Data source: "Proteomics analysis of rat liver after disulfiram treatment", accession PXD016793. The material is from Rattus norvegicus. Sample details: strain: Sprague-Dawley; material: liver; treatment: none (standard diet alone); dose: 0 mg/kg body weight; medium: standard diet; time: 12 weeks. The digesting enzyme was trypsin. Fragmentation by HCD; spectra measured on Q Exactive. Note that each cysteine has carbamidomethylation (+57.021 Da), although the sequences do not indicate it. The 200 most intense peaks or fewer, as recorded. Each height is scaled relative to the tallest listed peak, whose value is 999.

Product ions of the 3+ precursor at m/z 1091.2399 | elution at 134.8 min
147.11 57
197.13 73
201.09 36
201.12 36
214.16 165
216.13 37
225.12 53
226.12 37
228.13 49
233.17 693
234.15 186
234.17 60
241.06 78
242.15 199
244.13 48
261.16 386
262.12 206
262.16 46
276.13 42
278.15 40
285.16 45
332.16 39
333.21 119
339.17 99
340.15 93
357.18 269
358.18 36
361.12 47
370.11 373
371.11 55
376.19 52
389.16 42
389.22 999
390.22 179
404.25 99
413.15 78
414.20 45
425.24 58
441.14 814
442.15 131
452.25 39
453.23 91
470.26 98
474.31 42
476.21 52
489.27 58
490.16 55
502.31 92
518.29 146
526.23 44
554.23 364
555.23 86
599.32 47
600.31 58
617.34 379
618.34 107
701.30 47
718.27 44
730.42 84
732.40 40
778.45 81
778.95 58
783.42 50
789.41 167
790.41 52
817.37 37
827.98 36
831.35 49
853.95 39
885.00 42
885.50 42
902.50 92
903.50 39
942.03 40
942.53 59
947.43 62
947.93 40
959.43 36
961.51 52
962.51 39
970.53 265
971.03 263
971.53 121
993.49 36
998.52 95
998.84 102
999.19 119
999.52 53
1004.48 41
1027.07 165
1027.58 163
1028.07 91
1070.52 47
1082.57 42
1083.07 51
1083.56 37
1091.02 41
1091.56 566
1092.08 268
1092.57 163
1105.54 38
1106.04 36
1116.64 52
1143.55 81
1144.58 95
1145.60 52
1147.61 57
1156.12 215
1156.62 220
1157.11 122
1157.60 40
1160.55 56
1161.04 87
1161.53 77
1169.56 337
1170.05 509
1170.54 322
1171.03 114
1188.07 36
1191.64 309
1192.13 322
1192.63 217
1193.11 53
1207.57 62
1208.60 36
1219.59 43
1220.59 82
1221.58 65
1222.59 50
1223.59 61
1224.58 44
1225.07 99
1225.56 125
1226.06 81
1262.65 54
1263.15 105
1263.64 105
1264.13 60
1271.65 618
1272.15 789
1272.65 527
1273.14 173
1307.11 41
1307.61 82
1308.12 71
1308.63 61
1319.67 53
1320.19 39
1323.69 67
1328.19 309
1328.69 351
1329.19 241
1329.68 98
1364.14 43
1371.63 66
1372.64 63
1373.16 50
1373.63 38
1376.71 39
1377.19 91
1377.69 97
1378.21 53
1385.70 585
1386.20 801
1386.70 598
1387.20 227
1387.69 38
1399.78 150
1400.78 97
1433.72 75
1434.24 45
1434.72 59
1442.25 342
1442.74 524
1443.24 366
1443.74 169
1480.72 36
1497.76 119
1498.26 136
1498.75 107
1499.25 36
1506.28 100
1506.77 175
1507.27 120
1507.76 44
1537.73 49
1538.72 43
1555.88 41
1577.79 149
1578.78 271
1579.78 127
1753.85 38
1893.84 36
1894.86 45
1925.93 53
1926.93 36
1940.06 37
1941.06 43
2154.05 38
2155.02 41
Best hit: FIQIDICAEELGNNVRPSVTLLGDVNAVSK
How sure: almost certain, 99%
Modified residues: only the fixed ones | Elemental formula: C142H235N39O47S | Calculated mass: 3270.6918 Da | Explained intensity: 57% | Bond coverage: 21 of 29 | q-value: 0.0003 | Protein match: 2-hydroxyacyl-CoA lyase 1 (Hacl1, Q8CHM7) | Protein's organism: Rattus norvegicus
Peak assignments: 147.11 = y1; 201.09 = internal AE; 201.12 = internal VT; 214.16 = internal IQ-CO; 216.13 = y2-H2O; 233.17 = a2; 234.15 = y2; 234.17 = a2+i; 242.15 = internal IQ; 261.16 = b2; 262.16 = b2+i; 285.16 = internal LGN; 333.21 = y3; 357.18 = internal QID; 358.18 = internal QID+i; 361.12 = internal CAE; 389.22 = b3; 390.22 = b3+i; 404.25 = y4; 414.20 = internal ELGN; 470.26 = internal IQID; 474.31 = a4; 490.16 = internal CAEE; 502.31 = b4; 518.29 = y5; 599.32 = b5-H2O; 600.31 = b5-NH3; 730.42 = b6; 732.40 = y7; 778.45 = y15²⁺; 778.95 = y15²⁺+i; 789.41 = y8; 790.41 = y8+i; 827.98 = y16²⁺; 885.00 = y17²⁺; 885.50 = y17²⁺+i; 902.50 = y9; 903.50 = y9+i; 942.03 = y18²⁺; 942.53 = y18²⁺+i; 970.53 = y19²⁺; 971.03 = y19²⁺+i; 971.53 = y19²⁺+2i; 1027.07 = y20²⁺; 1027.58 = y20²⁺+i; 1028.07 = y20²⁺+2i; 1147.61 = y22-NH3²⁺; 1156.12 = y22²⁺; 1156.62 = y22²⁺+i; 1191.64 = y23²⁺; 1192.13 = y23²⁺+i; 1192.63 = y23²⁺+2i; 1262.65 = y24-H2O²⁺; 1263.15 = y24-NH3²⁺; 1263.64 = y24-NH3²⁺+i; 1264.13 = y24-NH3²⁺+2i; 1271.65 = y24²⁺; 1272.15 = y24²⁺+i; 1272.65 = y24²⁺+2i; 1273.14 = y24²⁺+3i; 1319.67 = b24-NH3²⁺; 1320.19 = b24-NH3²⁺+i; 1376.71 = y26-H2O²⁺; 1377.19 = y26-NH3²⁺; 1377.69 = y26-NH3²⁺+i; 1385.70 = y26²⁺; 1386.20 = y26²⁺+i; 1386.70 = y26²⁺+2i; 1387.20 = y26²⁺+3i; 1399.78 = y14; 1400.78 = y14+i; 1442.25 = y27²⁺; 1442.74 = y27²⁺+i; 1443.24 = y27²⁺+2i; 1443.74 = y27²⁺+3i; 1497.76 = y28-NH3²⁺; 1498.26 = y28-NH3²⁺+i; 1498.75 = y28-NH3²⁺+2i; 1499.25 = y28-NH3²⁺+3i; 1506.28 = y28²⁺; 1506.77 = y28²⁺+i; 1507.27 = y28²⁺+2i; 1507.76 = y28²⁺+3i; 1555.88 = y15; 1940.06 = y19; 1941.06 = y19+i